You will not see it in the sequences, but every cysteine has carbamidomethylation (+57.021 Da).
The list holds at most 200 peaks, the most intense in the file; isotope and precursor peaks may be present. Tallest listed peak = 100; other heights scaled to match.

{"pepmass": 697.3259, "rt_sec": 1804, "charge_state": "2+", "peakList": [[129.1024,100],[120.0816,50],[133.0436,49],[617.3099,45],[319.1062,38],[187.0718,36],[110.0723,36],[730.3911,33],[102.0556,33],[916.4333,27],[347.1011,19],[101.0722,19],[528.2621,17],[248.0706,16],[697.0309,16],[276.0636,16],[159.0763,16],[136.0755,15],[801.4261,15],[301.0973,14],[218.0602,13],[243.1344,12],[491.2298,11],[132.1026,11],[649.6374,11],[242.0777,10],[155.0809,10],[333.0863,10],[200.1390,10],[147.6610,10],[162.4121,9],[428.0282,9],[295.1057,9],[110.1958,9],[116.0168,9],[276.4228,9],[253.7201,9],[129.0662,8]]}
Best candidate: CSAKVAIADCGEL
Confidence: 99%
Mods: only the fixed ones
Error: -0.4 ppm
Intensity explained: 39%
Bond coverage: 6 of 12
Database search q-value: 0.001
Organism: Salmo salar
Neutral mass: 1392.637 Da
Order taken from the database: C1-S2, K4-A6, D9-E12
Matched peaks: 102.0556 = imm(E), 132.1026 = y1, 133.0436 = a1, 243.1344 = y2-H2O, 248.0706 = b2, 301.0973 = b3-H2O, 319.1062 = b3, 333.0863 = internal DCG, 347.1011 = internal ADC, 528.2621 = b5-H2O, 617.3099 = b6, 730.3911 = b7, 801.4261 = b8

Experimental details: The sample was taken from Salmo salar. Recorded for this sample: material: skin mucus; time: 7 weeks of feeding. Digestion protease: trypsin. Instrument = Q Exactive; fragmentation = HCD.